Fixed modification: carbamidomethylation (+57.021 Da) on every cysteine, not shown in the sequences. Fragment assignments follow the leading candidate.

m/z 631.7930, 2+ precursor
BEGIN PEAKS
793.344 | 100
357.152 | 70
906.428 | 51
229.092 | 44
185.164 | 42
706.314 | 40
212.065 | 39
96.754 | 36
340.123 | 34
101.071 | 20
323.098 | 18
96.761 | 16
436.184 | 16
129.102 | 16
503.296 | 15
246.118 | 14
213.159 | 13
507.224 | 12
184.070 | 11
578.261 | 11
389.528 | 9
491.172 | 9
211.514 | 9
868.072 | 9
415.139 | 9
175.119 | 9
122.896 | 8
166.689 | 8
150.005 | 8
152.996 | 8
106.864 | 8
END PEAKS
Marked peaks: 436.184: y3+ +CEK, 507.224: y4+ +A, 578.261: y5+ +A, 706.314: y7+ +GA, 793.344: y8+ +S, 906.428: y9+ +L, 229.092: b2+ +NN, 357.152: b3+ +Q, 129.102: y1-H2O+, 212.065: b2-NH3+, 340.123: b3-NH3+, 101.071: Q immonium
Match: NNQLSGAAACEK [99%]
Error: -0.5 ppm
Matched intensity: 64%
Bond coverage: 7 of 11
Source protein: MRH domain-containing protein (TRIADDRAFT_55496, B3RV19)
Protein positions: 508-519
Neutral mass: 1261.571 Da

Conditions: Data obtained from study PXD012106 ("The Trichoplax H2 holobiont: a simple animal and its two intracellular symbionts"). The sample originates from Trichoplax sp. H2. Conditions of this sample: material: whole animals. Proteins were cut into peptides with trypsin. Which instrument and fragmentation? Q Exactive and HCD.